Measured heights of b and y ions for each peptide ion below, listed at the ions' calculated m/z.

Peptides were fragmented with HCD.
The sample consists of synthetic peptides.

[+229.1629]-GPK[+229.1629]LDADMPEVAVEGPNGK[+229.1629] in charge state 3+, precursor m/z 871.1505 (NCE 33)
287.192 Th / 3 [b1+];
322.700 Th / 12 [y4++];
351.211 Th / 9 [y5++];
371.255 Th / 2 [b3++];
376.276 Th / 8 [y1+];
415.732 Th / 3 [y6++];
427.797 Th / 2 [b4++];
433.297 Th / 16 [y2+];
465.266 Th / 3 [y7++];
485.310 Th / 48 [b5++];
520.829 Th / 3 [b6++];
547.340 Th / 6 [y3+];
550.319 Th / 2 [y9++];
578.342 Th / 100 [b7++];
643.863 Th / 50 [b8++];
644.393 Th / 57 [y4+];
663.367 Th / 6 [y11++];
692.389 Th / 10 [b9++];
701.414 Th / 79 [y5+];
728.887 Th / 2 [y12++];
741.502 Th / 2 [b3+];
756.910 Th / 77 [b10++];
806.444 Th / 70 [b11++];
830.457 Th / 60 [y6+];
841.963 Th / 95 [b12++];
891.497 Th / 32 [b13++];
929.525 Th / 24 [y7+];
956.018 Th / 21 [b14++];
969.613 Th / 4 [b5+];
984.529 Th / 9 [b15++];
1000.562 Th / 23 [y8+];
1099.631 Th / 6 [y9+];
1155.677 Th / 14 [b7+];
1228.673 Th / 10 [y10+];
1286.718 Th / 12 [b8+];
1325.726 Th / 7 [y11+];
1456.767 Th / 3 [y12+];
1512.813 Th / 2 [b10+]

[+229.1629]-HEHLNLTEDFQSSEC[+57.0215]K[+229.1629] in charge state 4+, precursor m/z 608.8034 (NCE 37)
268.657 Th / 8 [y2++];
317.169 Th / 14 [b3++];
367.229 Th / 6 [b1+];
373.711 Th / 8 [b4++];
376.276 Th / 61 [y1+];
430.732 Th / 54 [b5++];
487.274 Th / 32 [b6++];
496.272 Th / 9 [b2+];
536.306 Th / 60 [y2+];
537.798 Th / 10 [b7++];
602.320 Th / 14 [b8++];
633.331 Th / 17 [b3+];
659.833 Th / 100 [b9++];
665.349 Th / 21 [y3+];
733.367 Th / 7 [b10++];
746.415 Th / 11 [b4+];
752.381 Th / 16 [y4+];
797.397 Th / 3 [b11++];
839.413 Th / 20 [y5+];
860.458 Th / 9 [b5+];
973.542 Th / 5 [b6+];
1318.659 Th / 2 [b9+]

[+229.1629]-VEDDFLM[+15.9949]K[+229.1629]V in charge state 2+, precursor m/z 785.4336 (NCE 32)
329.239 Th / 53 [b1+];
458.281 Th / 35 [b2+];
475.344 Th / 28 [y2+];
573.308 Th / 68 [b3+];
622.380 Th / 10 [y3+];
688.335 Th / 100 [b4+];
726.894 Th / 32 [b8++];
735.464 Th / 12 [y4+];
835.404 Th / 22 [b5+];
882.532 Th / 30 [y5+];
948.488 Th / 29 [b6+];
997.559 Th / 22 [y6+];
1095.523 Th / 9 [b7+];
1112.586 Th / 8 [y7+];
1241.629 Th / 15 [y8+]

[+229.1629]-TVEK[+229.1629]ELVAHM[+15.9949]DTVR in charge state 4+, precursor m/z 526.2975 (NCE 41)
175.119 Th / 16 [y1+];
274.187 Th / 4 [y2+];
331.218 Th / 5 [b1+];
375.235 Th / 24 [y3+];
387.682 Th / 3 [y6++];
430.286 Th / 8 [b2+];
458.797 Th / 24 [b4++];
489.297 Th / 3 [b9+++];
490.262 Th / 19 [y4+];
523.318 Th / 100 [b5++];
559.329 Th / 6 [b3+];
576.652 Th / 2 [b11+++];
579.860 Th / 93 [b6++];
629.395 Th / 69 [b7++];
637.297 Th / 7 [y5+];
664.913 Th / 44 [b8++]

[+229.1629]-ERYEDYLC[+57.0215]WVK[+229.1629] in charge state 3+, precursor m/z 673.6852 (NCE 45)
258.161 Th / 16 [b2++];
331.215 Th / 11 [y3++];
339.692 Th / 2 [b3++];
359.213 Th / 14 [b1+];
376.276 Th / 62 [y1+];
404.214 Th / 18 [b4++];
461.727 Th / 100 [b5++];
475.344 Th / 41 [y2+];
515.314 Th / 5 [b2+];
543.259 Th / 10 [b6++];
599.801 Th / 6 [b7++];
661.423 Th / 7 [y3+];
678.377 Th / 1 [b3+];
679.816 Th / 3 [b8++];
807.420 Th / 7 [b4+];
821.454 Th / 8 [y4+];
922.447 Th / 47 [b5+];
934.538 Th / 2 [y5+];
1085.510 Th / 8 [b6+];
1097.602 Th / 1 [y6+];
1198.594 Th / 3 [b7+];
1358.625 Th / 1 [b8+]

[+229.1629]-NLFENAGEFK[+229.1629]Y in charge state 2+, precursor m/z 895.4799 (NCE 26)
344.213 Th / 25 [b1+];
457.297 Th / 39 [b2+];
539.339 Th / 14 [y2+];
604.366 Th / 33 [b3+];
686.407 Th / 28 [y3+];
733.408 Th / 34 [b4+];
804.943 Th / 100 [b10++];
815.450 Th / 9 [y4+];
847.451 Th / 23 [b5+];
872.472 Th / 38 [y5+];
918.488 Th / 33 [b6+];
943.509 Th / 23 [y6+];
975.510 Th / 7 [b7+];
1057.552 Th / 40 [y7+];
1104.552 Th / 27 [b8+];
1186.594 Th / 33 [y8+];
1251.621 Th / 10 [b9+];
1333.663 Th / 45 [y9+];
1446.747 Th / 24 [y10+]

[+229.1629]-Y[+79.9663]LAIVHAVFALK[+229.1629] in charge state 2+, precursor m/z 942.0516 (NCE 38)
376.276 Th / 96 [y1+];
473.200 Th / 46 [b1+];
489.360 Th / 36 [y2+];
503.770 Th / 19 [b6++];
539.288 Th / 18 [b7++];
560.397 Th / 45 [y3+];
586.284 Th / 39 [b2+];
657.321 Th / 100 [b3+];
662.357 Th / 9 [b9++];
697.875 Th / 11 [b10++];
707.465 Th / 64 [y4+];
770.405 Th / 86 [b4+];
806.534 Th / 36 [y5+];
869.474 Th / 80 [b5+];
877.571 Th / 46 [y6+];
1006.532 Th / 26 [b6+];
1014.630 Th / 52 [y7+];
1077.570 Th / 15 [b7+];
1113.698 Th / 22 [y8+];
1176.638 Th / 11 [b8+]

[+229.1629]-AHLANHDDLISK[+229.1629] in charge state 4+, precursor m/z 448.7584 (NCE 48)
219.637 Th / 14 [b2++];
276.179 Th / 14 [b3++];
291.835 Th / 3 [b6+++];
301.207 Th / 60 [b1+];
311.697 Th / 9 [b4++];
330.177 Th / 4 [b7+++];
368.519 Th / 3 [b8+++];
368.719 Th / 12 [b5++];
376.276 Th / 33 [y1+];
437.248 Th / 8 [b6++];
438.266 Th / 100 [b2+];
463.308 Th / 93 [y2+];
494.762 Th / 8 [b7++];
551.350 Th / 27 [b3+];
552.275 Th / 5 [b8++];
576.392 Th / 8 [y3+];
622.387 Th / 18 [b4+];
736.430 Th / 18 [b5+]

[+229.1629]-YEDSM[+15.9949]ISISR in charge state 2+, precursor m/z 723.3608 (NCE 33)
175.119 Th / 60 [y1+];
393.234 Th / 20 [b1+];
522.276 Th / 20 [b2+];
637.303 Th / 100 [b3+];
724.335 Th / 20 [b4+]

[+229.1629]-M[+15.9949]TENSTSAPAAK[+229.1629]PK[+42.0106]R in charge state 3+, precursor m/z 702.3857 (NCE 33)
175.119 Th / 29 [y1+];
377.206 Th / 14 [b1+];
400.271 Th / 11 [y4++];
435.790 Th / 6 [y5++];
442.277 Th / 34 [y3+];
519.835 Th / 100 [y7++];
555.353 Th / 28 [y8++];
598.869 Th / 16 [y9++];
649.393 Th / 17 [y10++];
692.909 Th / 8 [y11++];
721.339 Th / 13 [b4+];
749.931 Th / 23 [y12++];
814.452 Th / 48 [y13++];
832.440 Th / 44 [b12++];
864.976 Th / 29 [y14++];
909.419 Th / 8 [b6+];
941.609 Th / 11 [y6+];
966.019 Th / 8 [b14++];
996.451 Th / 12 [b7+];
1038.662 Th / 63 [y7+];
1067.488 Th / 17 [b8+];
1109.699 Th / 10 [y8+]

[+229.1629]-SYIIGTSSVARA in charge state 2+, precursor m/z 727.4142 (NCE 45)
246.156 Th / 17 [y2+];
317.202 Th / 96 [b1+];
416.262 Th / 6 [y4+];
480.266 Th / 100 [b2+];
503.294 Th / 6 [y5+];
590.326 Th / 6 [y6+];
593.350 Th / 92 [b3+];
691.373 Th / 4 [y7+];
706.434 Th / 32 [b4+];
748.395 Th / 14 [y8+];
763.455 Th / 22 [b5+];
861.479 Th / 8 [y9+];
864.503 Th / 7 [b6+];
951.535 Th / 4 [b7+];
974.563 Th / 5 [y10+];
1038.567 Th / 3 [b8+];
1137.626 Th / 3 [y11+]